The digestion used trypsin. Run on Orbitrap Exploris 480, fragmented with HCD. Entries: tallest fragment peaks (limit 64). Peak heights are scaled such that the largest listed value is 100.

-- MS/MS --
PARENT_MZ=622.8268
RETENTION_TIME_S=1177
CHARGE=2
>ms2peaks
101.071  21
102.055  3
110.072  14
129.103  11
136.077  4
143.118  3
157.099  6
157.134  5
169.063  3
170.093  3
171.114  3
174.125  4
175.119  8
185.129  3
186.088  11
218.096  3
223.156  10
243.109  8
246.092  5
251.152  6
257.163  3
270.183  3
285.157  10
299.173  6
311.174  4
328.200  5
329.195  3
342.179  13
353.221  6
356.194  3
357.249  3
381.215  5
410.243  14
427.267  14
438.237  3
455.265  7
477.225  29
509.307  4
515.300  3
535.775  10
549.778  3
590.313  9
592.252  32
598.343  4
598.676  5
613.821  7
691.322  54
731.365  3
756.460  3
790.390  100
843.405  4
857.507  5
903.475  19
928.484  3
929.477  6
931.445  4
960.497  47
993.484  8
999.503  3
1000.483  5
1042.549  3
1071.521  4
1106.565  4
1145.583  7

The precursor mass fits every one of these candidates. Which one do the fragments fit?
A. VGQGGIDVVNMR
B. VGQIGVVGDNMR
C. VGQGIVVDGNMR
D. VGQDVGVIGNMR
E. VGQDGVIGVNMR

VGQGIVVDGNMR, listed as C. Matched ions (b and y): 7 for A, 9 for B, 12 for C, 7 for D and 5 for E.

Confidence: almost certain, 99%
Identified fragments: y1 at 175.12, y4 at 477.23, y5 at 592.25, y6 at 691.32, y7 at 790.39, y8 at 903.48, y9 at 960.50, y11 at 1145.58, b2 at 157.10, b3 at 285.16, b4 at 342.18, b5 at 455.27, y10-NH3 at 1071.52, y10-H2O²⁺ at 535.78, b5-NH3 at 438.24, a2 at 129.10, a3 at 257.16, a5 at 427.27, p-H2O²⁺ at 613.82, int GI-CO at 143.12, int GI at 171.11, int GQ at 186.09, int NM-CO at 218.10, int GQG at 243.11, int NM at 246.09, int GIV at 270.18, int QGI at 299.17, int GQGI at 356.19, immonium Q at 101.07